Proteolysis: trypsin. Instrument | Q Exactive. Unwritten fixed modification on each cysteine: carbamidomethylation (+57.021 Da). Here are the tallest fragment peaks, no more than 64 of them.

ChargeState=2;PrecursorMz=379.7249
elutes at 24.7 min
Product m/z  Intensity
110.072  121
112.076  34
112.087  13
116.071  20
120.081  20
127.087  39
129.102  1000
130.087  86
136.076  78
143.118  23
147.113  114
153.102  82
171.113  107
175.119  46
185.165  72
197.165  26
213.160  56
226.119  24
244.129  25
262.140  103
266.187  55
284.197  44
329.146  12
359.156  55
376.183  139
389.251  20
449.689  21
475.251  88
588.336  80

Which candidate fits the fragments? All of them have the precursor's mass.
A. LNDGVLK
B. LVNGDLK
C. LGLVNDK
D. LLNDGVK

C, i.e. LGLVNDK. Count the b and y ions that match: 1 for A, 2 for B, 7 for C and 1 for D.

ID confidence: confident, 99%
Fragment annotation: y1-H2O at 129.102, y1-NH3 at 130.087, a2 at 143.118, y1 at 147.113, b2-H2O at 153.102, b2 at 171.113, y2-H2O at 244.129, y2 at 262.140, b3-H2O at 266.187, b3 at 284.197, int(VND) at 329.146, y3-NH3 at 359.156, y3 at 376.183, y4 at 475.251, y5 at 588.336